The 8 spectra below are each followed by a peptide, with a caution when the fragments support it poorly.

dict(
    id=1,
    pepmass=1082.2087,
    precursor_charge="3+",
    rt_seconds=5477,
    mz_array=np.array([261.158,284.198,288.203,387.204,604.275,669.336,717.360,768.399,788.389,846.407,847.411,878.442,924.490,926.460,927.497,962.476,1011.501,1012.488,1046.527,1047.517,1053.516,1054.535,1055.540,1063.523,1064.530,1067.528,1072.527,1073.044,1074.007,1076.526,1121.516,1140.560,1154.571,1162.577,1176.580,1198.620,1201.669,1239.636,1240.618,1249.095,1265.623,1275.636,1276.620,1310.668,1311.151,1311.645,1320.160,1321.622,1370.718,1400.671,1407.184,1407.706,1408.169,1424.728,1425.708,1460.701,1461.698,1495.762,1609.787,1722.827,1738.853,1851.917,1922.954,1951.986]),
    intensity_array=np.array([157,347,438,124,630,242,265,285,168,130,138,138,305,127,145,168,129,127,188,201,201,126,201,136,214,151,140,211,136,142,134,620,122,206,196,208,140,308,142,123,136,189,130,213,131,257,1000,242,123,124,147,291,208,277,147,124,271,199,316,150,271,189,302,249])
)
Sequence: LVAFC[+71.0371]PFASSQVALENANAVSEGVVHEDLR with an M+1 precursor (0.99)
What each peak is:
mz,ion
284.198,b3
288.203,y2
669.336,y5
768.399,y6
924.490,y8
926.460,y17^2
1011.501,y19^2
1053.516,y9
1076.526,b10-H2O
1140.560,y10
1162.577,y22^2
1239.636,y11
1310.668,y12
1311.151,y25-H2O^2
1311.645,y25-NH3^2
1320.160,y25^2
1407.184,y26^2
1407.706,y13-NH3
1424.728,y13
1495.762,y14
1609.787,y15
1738.853,y16
1851.917,y17
1922.954,y18

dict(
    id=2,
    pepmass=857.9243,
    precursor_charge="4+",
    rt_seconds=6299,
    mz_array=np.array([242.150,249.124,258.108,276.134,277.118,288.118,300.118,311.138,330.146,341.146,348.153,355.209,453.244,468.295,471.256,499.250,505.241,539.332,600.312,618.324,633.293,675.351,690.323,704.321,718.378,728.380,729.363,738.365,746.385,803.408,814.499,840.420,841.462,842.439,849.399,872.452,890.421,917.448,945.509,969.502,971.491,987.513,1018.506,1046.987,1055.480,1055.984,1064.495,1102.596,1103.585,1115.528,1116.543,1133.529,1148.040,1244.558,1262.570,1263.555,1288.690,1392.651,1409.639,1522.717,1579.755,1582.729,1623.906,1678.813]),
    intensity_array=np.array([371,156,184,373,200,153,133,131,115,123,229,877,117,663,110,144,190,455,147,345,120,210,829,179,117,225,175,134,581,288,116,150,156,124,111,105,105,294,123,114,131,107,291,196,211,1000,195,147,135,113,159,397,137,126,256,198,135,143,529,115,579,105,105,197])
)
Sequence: FQSAAIGALQEASEAYLVGLFEDTNLC[+47.9847]AIHAK (0.90)
What each peak is:
mz,ion
242.150,int. LQ
249.124,int. FE-CO
258.108,int. QE
276.134,b2
277.118,int. FE
288.118,int. EAS
355.209,y3
468.295,y4
505.241,b5
539.332,y5
600.312,b6-H2O
618.324,b6
675.351,b7
690.323,y6
728.380,b8-H2O
729.363,b8-NH3
746.385,b8
803.408,y7
841.462,b9-H2O
842.439,b9-NH3
917.448,y8
987.513,b10
1018.506,y9
1115.528,y10-H2O
1133.529,y10
1148.040,y21-H2O^2
1244.558,y11-H2O
1262.570,y11
1409.639,y12
1522.717,y13
1579.755,y14
1678.813,y15

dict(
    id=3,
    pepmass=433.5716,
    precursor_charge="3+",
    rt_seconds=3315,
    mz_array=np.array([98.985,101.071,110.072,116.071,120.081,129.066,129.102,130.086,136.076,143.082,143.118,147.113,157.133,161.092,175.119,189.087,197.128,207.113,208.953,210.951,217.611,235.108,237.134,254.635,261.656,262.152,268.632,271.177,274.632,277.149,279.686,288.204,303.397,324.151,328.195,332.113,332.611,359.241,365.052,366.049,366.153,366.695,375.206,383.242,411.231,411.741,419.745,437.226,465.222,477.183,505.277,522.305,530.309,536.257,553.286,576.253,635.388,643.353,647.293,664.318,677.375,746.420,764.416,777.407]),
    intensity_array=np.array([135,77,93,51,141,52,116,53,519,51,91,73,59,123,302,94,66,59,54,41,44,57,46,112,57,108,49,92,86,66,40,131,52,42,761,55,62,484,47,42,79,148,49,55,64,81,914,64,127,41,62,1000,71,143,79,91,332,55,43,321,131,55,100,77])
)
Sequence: [+57.0215]-GGGHVAQIYAIR (0.65)
What each peak is:
mz,ion
101.071,imm Q
110.072,imm H
136.076,imm Y
175.119,y1
207.113,int. YA-CO
235.108,int. YA
237.134,int. HV
261.656,y4^2
268.632,b6^2
271.177,y2-NH3
288.204,y2
324.151,b7-NH3^2
359.241,y3
366.153,b4
437.226,a5
465.222,b5
505.277,y4-NH3
522.305,y4
536.257,b6
635.388,y5
647.293,b7-NH3
664.318,b7
746.420,y6-NH3
777.407,b8

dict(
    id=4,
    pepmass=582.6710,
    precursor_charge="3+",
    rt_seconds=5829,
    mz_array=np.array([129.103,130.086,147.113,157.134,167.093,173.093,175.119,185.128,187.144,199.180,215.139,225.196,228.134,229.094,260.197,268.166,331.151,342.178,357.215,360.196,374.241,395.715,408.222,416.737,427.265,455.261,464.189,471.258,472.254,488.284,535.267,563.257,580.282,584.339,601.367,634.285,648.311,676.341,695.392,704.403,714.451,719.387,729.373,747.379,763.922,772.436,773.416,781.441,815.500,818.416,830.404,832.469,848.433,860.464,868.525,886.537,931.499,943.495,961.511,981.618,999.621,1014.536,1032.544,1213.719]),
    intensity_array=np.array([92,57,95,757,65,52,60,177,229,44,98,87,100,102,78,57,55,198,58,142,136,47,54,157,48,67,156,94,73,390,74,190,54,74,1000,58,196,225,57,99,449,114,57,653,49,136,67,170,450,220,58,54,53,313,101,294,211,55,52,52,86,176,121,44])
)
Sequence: no confident match

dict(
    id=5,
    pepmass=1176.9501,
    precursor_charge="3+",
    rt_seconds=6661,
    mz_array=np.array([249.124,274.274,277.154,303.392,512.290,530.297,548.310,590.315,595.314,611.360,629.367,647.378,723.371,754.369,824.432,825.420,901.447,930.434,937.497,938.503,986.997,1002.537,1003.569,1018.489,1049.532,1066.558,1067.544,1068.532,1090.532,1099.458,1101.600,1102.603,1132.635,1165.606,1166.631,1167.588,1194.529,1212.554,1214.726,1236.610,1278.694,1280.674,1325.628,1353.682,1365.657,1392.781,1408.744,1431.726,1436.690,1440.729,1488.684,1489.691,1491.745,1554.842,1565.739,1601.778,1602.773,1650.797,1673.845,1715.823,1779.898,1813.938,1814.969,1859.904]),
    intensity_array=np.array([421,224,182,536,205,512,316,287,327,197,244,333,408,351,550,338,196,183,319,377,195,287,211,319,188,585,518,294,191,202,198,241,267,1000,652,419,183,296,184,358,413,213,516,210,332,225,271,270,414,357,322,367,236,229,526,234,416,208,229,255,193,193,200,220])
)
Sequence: TFVSLVPTSAHTGDGMGSLIYLLVELTQTM[+15.9949]LSK with an M+3 precursor (0.90)
What each peak is:
mz,ion
249.124,b2
530.297,b5-H2O
548.310,b5
595.314,y5
629.367,b6-H2O
647.378,b6
723.371,y6
824.432,y7
937.497,y8
938.503,y8 isotope
1049.532,y9-NH3
1066.558,y9
1165.606,y10
1278.694,y11
1280.674,b13-H2O
1431.726,y27-NH3^2
1554.842,y13
1601.778,b16
1602.773,b16 isotope

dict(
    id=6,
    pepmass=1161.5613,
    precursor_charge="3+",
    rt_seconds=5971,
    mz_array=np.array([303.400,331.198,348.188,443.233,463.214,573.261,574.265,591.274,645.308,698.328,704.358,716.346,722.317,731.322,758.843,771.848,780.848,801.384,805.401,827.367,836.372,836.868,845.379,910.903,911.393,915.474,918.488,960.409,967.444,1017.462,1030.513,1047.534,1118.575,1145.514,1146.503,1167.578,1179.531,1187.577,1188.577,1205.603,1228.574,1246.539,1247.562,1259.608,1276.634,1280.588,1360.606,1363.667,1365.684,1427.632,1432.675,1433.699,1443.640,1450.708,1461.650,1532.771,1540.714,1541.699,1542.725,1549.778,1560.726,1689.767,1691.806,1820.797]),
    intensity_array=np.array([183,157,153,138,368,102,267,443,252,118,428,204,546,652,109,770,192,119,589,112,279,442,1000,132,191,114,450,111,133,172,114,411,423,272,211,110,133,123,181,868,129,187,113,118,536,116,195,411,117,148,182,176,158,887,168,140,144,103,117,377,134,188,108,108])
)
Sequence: TPLMMAAEN[+0.9840]GQTNTVEMLVSSASAELTLQDNSK (0.90)
What each peak is:
mz,ion
348.188,y3
443.233,b4
463.214,y4
573.261,y5-H2O
574.265,b5
591.274,y5
645.308,b6
698.328,b7-H2O
704.358,y6
716.346,b7
805.401,y7
827.367,b8-H2O
845.379,b8
918.488,y8
960.409,b9
1030.513,y9-NH3
1047.534,y9
1118.575,y10
1145.514,b11
1187.577,y11-H2O
1188.577,y11-NH3
1205.603,y11
1246.539,b12
1259.608,y12-NH3
1276.634,y12
1360.606,b13
1363.667,y13
1432.675,y14-H2O
1433.699,y14-NH3
1443.640,b14-H2O
1450.708,y14
1461.650,b14
1532.771,y15-NH3
1549.778,y15
1560.726,b15
1689.767,b16
1820.797,b17

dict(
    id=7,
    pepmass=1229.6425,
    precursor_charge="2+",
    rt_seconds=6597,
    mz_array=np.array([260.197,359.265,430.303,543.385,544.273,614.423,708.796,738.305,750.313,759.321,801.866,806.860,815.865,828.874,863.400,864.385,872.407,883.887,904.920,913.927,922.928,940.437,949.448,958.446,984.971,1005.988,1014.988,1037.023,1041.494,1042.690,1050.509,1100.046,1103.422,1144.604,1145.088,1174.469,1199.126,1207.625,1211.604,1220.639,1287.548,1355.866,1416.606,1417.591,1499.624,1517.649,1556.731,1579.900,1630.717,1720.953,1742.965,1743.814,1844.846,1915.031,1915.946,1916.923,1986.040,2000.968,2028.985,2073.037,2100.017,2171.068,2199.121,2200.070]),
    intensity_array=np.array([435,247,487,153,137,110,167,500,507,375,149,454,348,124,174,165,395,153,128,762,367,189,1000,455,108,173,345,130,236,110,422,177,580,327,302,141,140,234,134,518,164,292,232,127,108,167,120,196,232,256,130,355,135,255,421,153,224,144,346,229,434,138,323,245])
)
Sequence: AVSGASAGDYSDAIETLLTAIAVIK + a sodium ion in place of a proton (+21.982 Da) (site open) (0.90)
What each peak is:
mz,ion
260.197,y2
359.265,y3
430.303,y4
543.385,y5
544.273,b7
614.423,y6
1037.023,y20^2
1042.690,y10
1103.422,b12
1144.604,y23^2
1174.469,b13
1220.639,p-H2O^2
1287.548,b14
1355.866,y13
1416.606,b15
1499.624,b16-H2O
1517.649,b16
1579.900,y15
1630.717,b17
1742.965,y16
1743.814,b18
1844.846,b19
1915.031,y18
1986.040,y19
2028.985,b21
2073.037,y20
2100.017,b22
2199.121,b23

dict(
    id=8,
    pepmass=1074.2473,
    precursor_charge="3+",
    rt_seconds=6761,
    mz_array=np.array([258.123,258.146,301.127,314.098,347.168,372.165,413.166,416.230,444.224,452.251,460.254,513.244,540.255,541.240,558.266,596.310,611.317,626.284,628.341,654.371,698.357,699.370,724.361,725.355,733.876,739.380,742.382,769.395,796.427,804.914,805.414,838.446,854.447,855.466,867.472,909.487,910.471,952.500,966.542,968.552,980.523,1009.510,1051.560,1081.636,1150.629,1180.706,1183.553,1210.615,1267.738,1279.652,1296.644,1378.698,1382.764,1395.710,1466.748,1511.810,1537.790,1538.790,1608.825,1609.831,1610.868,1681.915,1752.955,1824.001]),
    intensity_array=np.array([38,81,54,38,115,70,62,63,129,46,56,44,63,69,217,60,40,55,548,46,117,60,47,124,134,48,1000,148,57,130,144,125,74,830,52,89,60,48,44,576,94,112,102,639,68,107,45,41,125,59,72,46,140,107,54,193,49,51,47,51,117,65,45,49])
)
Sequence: SVAWNPSPAVC[+71.0371]LVAAAVEDSVLLLNPALGDR with an M+2 precursor (0.99)
What each peak is:
mz,ion
258.123,int. AW
258.146,b3
347.168,y3
372.165,int. AWN
416.230,a4
444.224,b4
452.251,int. PSPAV
460.254,y4
540.255,b5-H2O
541.240,b5-NH3
558.266,b5
611.317,y6-NH3
628.341,y6
725.355,y7-NH3
742.382,y7
838.446,y8-NH3
855.466,y8
968.552,y9
1009.510,b10
1081.636,y10
1180.706,y11
1183.553,b11
1267.738,y12
1296.644,b12
1378.698,b13-NH3
1382.764,y13
1395.710,b13
1466.748,b14
1511.810,y14
1537.790,b15
1538.790,b15 isotope
1608.825,b16
1609.831,b16 isotope
1610.868,y15
1681.915,y16
1752.955,y17
1824.001,y18

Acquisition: The biological material was derived from Homo sapiens. Conditions of this sample: material: anti-Flag immunoprecipitate from whole-cell lysate; extract: Flag affinity pull-down, SDS-PAGE gel bands. Protease used: trypsin. Instrument: Q Exactive HF, HCD.